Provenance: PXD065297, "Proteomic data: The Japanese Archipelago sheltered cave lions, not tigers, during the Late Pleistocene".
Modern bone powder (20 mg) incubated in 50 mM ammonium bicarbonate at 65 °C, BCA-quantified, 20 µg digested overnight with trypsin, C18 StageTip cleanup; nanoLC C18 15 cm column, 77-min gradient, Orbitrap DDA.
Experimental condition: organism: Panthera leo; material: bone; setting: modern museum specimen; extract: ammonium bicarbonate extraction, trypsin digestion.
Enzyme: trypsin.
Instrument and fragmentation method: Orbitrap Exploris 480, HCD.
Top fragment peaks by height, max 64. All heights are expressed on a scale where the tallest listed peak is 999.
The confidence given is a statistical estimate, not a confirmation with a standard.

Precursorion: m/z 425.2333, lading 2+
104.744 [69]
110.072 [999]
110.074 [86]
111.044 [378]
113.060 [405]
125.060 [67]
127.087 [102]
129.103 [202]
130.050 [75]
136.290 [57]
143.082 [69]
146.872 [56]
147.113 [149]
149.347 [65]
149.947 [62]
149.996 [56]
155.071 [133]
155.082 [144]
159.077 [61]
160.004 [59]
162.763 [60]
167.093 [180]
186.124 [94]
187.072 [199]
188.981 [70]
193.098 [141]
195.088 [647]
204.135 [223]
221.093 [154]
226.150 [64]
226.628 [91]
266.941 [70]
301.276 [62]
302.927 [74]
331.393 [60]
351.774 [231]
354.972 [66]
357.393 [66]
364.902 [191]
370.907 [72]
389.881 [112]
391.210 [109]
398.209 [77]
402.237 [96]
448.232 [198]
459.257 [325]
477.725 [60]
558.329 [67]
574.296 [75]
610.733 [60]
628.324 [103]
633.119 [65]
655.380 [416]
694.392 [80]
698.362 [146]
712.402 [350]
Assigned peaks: 147.113 (y1), 204.135 (y2), 402.237 (y4), 459.257 (y5), 558.329 (y6), 655.380 (y7), 712.402 (y8), 195.088 (b2), 391.210 (b4), 448.232 (b5), 129.103 (y1-H2O), 186.124 (y2-H2O), 694.392 (y8-H2O), 628.324 (b7-H2O), 167.093 (a2), 127.087 (int(GP-CO)), 155.082 (int(GP)), 159.077 (int(TG)), 110.072 (Imm-H)
Peptide candidates:
1. HGPVGPTGK | firm, 99%
PTMs: none | Calculated mass: 848.4505 Da | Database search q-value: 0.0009 | Observed mass: 848.452 Da | Residues the ladder does not order: P6-T7